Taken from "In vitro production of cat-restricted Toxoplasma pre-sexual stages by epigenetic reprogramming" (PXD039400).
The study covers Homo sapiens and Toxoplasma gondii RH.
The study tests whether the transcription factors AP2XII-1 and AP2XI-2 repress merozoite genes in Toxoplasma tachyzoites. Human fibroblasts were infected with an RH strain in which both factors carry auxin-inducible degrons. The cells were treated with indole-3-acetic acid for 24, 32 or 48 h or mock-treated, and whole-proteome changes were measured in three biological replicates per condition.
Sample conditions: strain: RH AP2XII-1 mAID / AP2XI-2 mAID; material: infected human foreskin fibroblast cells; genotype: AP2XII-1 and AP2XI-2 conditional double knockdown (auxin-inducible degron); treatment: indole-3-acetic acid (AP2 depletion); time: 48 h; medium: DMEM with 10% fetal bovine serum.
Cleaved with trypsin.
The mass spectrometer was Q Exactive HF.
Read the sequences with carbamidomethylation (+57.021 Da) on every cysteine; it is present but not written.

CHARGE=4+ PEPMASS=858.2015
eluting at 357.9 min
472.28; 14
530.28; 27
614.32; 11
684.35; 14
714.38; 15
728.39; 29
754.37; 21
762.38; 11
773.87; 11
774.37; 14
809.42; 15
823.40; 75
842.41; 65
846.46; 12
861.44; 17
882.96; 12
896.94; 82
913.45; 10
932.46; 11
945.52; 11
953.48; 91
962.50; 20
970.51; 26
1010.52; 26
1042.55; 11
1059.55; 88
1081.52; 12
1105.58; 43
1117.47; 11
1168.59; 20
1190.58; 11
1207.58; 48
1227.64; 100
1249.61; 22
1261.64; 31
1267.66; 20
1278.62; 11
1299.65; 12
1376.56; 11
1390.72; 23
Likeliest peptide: LQSHFASAPGTAVQEVFLLLAPAPTFNQPVEK + a sodium ion in place of a proton (+21.982 Da) (site open) (tentative)
Labelled peaks: y4+ = 472.28 | y9++ = 530.28 | y11++ = 614.32 | b6+ = 684.35 | y6+ = 714.38 | b15++ = 773.87 | b15++ 13C = 774.37 | b16++ = 823.40 | b8+ = 842.41 | y7+ = 861.44 | b17++ = 896.94 | b18++ = 953.48 | y8+ = 962.50 | y9+ = 1059.55 | b12+ = 1168.59 | y11+ = 1227.64 | b13+ = 1267.66